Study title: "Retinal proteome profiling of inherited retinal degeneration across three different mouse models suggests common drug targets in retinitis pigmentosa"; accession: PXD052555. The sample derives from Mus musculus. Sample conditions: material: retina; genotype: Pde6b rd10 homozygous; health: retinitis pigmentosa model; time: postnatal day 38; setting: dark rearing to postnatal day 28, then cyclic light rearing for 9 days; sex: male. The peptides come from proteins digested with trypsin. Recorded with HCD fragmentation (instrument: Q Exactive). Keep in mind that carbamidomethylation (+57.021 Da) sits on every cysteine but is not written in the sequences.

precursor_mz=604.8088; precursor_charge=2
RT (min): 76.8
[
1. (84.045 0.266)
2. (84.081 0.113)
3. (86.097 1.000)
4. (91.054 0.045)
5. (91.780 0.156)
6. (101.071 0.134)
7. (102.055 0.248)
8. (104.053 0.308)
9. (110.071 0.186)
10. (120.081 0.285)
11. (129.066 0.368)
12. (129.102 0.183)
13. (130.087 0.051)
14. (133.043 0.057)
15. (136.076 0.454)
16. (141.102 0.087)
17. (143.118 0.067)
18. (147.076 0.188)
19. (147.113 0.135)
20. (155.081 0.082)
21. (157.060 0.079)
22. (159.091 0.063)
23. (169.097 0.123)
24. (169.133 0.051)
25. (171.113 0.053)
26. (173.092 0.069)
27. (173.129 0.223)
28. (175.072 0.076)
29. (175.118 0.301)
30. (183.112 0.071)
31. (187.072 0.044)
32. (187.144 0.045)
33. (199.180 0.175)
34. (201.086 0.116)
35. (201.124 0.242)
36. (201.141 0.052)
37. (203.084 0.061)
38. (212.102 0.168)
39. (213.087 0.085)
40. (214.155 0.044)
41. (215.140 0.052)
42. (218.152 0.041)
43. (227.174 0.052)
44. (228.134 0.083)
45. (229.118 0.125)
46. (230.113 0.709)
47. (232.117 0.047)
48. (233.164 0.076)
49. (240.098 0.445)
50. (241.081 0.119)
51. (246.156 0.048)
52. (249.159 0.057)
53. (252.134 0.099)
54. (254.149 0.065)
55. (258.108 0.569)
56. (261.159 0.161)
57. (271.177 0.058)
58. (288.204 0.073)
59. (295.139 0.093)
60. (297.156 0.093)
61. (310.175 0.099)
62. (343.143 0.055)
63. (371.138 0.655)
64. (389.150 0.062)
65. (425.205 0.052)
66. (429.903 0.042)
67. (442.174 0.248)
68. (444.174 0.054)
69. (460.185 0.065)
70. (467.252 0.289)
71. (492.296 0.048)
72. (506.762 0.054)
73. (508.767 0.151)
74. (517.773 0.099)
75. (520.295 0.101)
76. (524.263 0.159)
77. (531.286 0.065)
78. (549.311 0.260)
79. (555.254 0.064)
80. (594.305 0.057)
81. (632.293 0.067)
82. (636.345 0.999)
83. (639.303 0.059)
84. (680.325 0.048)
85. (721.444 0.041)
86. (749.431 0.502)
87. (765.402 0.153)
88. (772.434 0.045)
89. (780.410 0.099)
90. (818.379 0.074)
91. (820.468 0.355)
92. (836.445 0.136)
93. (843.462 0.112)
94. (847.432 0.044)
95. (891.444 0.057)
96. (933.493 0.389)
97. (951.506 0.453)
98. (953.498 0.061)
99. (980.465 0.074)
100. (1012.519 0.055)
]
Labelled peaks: 175.118 -> y(1), 288.204 -> y(2), 492.296 -> y(4), 549.311 -> y(5), 636.345 -> y(6), 749.431 -> y(7), 820.468 -> y(8), 951.506 -> y(9), 258.108 -> b(2), 389.150 -> b(3), 460.185 -> b(4), 271.177 -> y(2)-17, 933.493 -> y(9)-18, 467.252 -> y(9)-18^2, 531.286 -> y(10)-18^2, 240.098 -> b(2)-18, 241.081 -> b(2)-17, 371.138 -> b(3)-18, 442.174 -> b(4)-18, 555.254 -> b(5)-18, 102.055 -> a(1), 230.113 -> a(2), 173.129 -> int(IS-28), 183.112 -> int(IS-18), 201.124 -> int(IS), 203.084 -> int(MA), 233.164 -> int(FI-28), 261.159 -> int(FI), 84.045 -> imm(E-18), 86.097 -> imm(L/I), 101.071 -> imm(Q), 104.053 -> imm(M), 120.081 -> imm(F)
Call: EQMAISGGFIR
Estimated confidence: 99%
Calculated monoisotopic mass: 1207.6019 Da; Precursor mass error: +0.9 ppm; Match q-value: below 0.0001; Source protein: Synaptosomal-associated protein 25 (Snap25, P60879); Residues: 125-135